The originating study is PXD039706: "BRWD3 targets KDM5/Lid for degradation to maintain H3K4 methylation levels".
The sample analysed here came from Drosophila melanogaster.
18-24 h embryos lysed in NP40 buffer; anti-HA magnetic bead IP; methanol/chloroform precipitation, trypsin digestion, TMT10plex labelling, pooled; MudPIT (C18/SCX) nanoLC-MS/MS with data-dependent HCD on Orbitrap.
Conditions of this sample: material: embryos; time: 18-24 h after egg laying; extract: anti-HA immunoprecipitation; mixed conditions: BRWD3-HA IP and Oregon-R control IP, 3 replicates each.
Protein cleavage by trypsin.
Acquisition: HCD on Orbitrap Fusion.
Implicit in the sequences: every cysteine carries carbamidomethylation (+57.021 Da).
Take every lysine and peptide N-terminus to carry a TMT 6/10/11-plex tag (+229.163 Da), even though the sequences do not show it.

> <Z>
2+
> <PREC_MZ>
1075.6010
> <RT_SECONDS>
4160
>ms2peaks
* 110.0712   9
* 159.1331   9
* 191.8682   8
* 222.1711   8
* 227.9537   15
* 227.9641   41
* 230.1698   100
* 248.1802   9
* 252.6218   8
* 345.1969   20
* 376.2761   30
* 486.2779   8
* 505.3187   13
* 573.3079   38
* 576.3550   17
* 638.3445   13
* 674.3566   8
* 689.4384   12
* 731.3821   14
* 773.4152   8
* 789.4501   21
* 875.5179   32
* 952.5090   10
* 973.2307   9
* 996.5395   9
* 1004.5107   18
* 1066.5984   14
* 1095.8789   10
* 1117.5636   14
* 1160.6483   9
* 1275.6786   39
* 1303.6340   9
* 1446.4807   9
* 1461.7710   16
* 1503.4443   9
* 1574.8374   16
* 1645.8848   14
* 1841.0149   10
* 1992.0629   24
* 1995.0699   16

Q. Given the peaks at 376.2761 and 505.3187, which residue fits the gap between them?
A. Here the gap is 129.0426, a match for glutamate (E) with its residue mass of 129.0426.

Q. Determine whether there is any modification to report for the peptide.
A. Nope.

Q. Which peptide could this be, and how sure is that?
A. DIDETKDWIAEK
Match probability: 98%
Not ruled out: none in contention

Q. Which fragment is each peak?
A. cleaved tag (230.17), b1 (345.20), y1 (376.28), y2 (505.32), b3 (573.31), y3 (576.36), b7(2+) (638.34), y4 (689.44), b8(2+) (731.38), y9(2+) (789.45), y5 (875.52), precursor-18(2+) (1066.60), b6 (1160.65), b7 (1275.68), b8 (1461.77), b9 (1574.84), b10 (1645.88)

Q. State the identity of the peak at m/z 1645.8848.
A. m/z 1645.8848: b10, the first 10 residues (DIDETKDWIA), charge 1+.